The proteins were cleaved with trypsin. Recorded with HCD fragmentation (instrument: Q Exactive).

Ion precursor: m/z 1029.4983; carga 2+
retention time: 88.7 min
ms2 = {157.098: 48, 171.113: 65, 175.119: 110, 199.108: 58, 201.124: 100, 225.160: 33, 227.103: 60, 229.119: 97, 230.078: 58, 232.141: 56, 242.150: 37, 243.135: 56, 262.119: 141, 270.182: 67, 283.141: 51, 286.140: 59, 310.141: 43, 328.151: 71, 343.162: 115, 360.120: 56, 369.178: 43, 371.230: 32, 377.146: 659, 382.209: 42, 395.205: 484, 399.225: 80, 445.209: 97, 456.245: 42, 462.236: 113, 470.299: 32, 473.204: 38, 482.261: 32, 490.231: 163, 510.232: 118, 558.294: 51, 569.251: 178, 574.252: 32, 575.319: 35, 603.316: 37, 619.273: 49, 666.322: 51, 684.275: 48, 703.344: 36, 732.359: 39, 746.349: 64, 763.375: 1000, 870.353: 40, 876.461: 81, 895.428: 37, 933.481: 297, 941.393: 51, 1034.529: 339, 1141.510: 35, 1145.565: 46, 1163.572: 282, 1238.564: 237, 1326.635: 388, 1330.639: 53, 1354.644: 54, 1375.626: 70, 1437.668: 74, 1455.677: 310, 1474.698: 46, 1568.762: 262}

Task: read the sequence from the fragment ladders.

Given a precursor m/z of 1029.4983 and a charge of 2+, the neutral mass equals 2056.982 Da.

From a start of water plus a proton (19.018), the y ions read from the C-terminal end:
y1 175.119: +156.101 = R
y2 232.141: +57.022 = G
y3 395.205: +163.064 = Y
y4 510.232: +115.027 = D
y? 666.322: +156.090 = perhaps R, or G + V (order unknown)
y? 763.375: +97.053 = P
y? 876.461: +113.086 = L/I
y? 933.481: +57.020 = G
y? 1034.529: +101.048 = T
y? 1163.572: +129.043 = E
y? 1326.635: +163.063 = Y
y? 1455.677: +129.042 = E
y? 1568.762: +113.085 = L/I
MH+ minus the last y ion: 489.23 = a gap of unknown composition

b series | from N-terminus | start H+ (1.007):
b2 262.119: +261.112 = perhaps F + N (order unknown)
b3 377.146: +115.027 = D
b4 490.231: +113.085 = L/I
b5 603.316: +113.085 = L/I
b6 732.359: +129.043 = E
b7 895.428: +163.069 = Y

These singly charged ions give only part of the sequence: [gap 261.112]DLLEYETGLP[gap 156.090]DYGR. Leu and Ile weigh the same, so both are written L.

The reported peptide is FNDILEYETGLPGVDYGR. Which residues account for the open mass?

Gap 261.112 -> FN (261.111)
Gap 156.090 -> GV (156.090)
Calculated mass 2056.974 Da; observed 2056.982 Da.

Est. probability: 99%
Peak identities: 175.119 y1; 232.141 y2; 395.205 y3; 510.232 y4; 666.322 y6; 763.375 y7; 876.461 y8; 933.481 y9; 1034.529 y10; 1163.572 y11; 1326.635 y12; 1455.677 y13; 1568.762 y14; 262.119 b2; 377.146 b3; 490.231 b4; 603.316 b5; 732.359 b6; 895.428 b7; 746.349 y7-NH3; 1145.565 y11-H2O; 1437.668 y13-H2O; 360.120 b3-NH3; 473.204 b4-NH3; 462.236 a4; 575.319 a5; 157.098 internal-GV; 171.113 internal-GL; 201.124 internal-DI-CO; 229.119 internal-DI; 230.078 internal-ND; 243.135 internal-LE; 343.162 internal-NDI; 369.178 internal-PGVD; 456.245 internal-NDIL